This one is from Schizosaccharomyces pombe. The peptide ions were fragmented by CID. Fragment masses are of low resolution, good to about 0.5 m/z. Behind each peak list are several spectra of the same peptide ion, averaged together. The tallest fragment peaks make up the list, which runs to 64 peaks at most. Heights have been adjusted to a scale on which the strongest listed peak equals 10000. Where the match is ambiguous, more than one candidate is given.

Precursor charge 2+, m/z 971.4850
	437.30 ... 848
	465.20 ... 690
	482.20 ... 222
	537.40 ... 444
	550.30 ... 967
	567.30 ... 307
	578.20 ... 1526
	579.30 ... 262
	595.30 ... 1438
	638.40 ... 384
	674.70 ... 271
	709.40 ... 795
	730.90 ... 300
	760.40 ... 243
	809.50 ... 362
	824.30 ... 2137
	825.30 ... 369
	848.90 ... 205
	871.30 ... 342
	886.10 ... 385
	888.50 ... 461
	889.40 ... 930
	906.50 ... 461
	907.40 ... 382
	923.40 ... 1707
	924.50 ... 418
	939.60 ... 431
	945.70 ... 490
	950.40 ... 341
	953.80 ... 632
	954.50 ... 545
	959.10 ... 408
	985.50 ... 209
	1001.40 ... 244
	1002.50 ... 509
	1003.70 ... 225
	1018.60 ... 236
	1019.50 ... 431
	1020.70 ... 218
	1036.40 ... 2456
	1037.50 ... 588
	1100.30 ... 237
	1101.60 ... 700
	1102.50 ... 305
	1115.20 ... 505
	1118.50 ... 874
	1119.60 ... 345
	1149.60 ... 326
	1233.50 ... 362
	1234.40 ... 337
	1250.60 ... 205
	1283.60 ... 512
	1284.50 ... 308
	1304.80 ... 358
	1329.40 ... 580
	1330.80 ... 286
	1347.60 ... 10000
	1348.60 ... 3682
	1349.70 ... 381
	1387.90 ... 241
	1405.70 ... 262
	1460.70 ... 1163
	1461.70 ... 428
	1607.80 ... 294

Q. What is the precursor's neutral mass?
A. From (m/z − 1.00728) × 2 we get 1940.955 Da.

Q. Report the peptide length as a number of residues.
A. It has 17 residues.

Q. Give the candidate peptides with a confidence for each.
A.
  GNYFLPTLLVDATNEM[Oxidation]K 0.99

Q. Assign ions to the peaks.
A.
1347.60	y12
1348.60	y12+i
1036.40	y9
824.30	y7
923.40	y8
578.20	b5-17
595.30	b5
1460.70	y13
889.40	b8-17
1118.50	b10
709.40	y6
1101.60	b10-17
465.20	b4-17
1037.50	y9+i
1002.50	b9-17
888.50	b8-18
906.50	b8
1461.70	y13+i
924.50	y8+i
886.10	y15^2
638.40	y5
825.30	y7+i
1304.80	b12
1119.60	b10+i
1149.60	y10
567.30	a5
1102.50	b10-17+i
730.90	y13^2
1607.80	y14
579.30	b5-17+i
1405.70	b13
1001.40	b9-18
482.20	b4
1250.60	y11

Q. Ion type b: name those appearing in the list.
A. b4, b5, b8, b10, b12 and b13.

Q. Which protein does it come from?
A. Putative aldehyde dehydrogenase-like protein C21C3 (SPBC21C3.15c, Q9P7K9), residues 353 to 369.